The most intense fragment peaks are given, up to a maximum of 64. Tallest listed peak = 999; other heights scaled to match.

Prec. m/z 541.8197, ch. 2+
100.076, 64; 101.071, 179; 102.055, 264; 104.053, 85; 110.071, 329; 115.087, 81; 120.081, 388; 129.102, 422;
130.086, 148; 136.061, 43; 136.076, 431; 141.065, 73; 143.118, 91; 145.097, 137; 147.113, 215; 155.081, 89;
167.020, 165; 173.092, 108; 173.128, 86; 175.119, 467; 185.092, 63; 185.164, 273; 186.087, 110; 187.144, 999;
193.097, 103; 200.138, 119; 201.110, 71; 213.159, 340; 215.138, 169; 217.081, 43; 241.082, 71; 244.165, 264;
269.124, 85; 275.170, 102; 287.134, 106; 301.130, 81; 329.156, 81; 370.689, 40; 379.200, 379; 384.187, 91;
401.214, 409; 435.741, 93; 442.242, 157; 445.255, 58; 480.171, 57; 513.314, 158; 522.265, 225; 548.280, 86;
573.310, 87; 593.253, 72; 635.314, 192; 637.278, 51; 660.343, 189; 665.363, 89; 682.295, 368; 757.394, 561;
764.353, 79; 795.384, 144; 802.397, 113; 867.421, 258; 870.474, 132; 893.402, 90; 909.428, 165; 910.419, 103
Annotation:
101.071	imm. Q
175.119	y1
185.164	a2
213.159	b2
269.124	int SQA-H2O
287.134	int SQA
370.689	y7-NH3^2
379.200	y7^2
384.187	int PSQA
435.741	y8^2
445.255	y4
573.310	y5
660.343	y6
757.394	y7
870.474	y8
Candidate: LVLPSQAQAR
Conf.: near certain
Theoretical neutral mass: 1081.6244 Da
Mass error: +0.4 ppm
Matched intensity: 27%
Backbone bonds with an ion: 6 of 9
Protein match: E1A-binding protein p400 (EP400, Q96L91)
Residues: 1588-1597
Measured neutral mass: 1081.625 Da

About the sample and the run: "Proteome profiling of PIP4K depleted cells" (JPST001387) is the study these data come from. This one is from Homo sapiens. Enzyme: trypsin. Instrument = Q Exactive.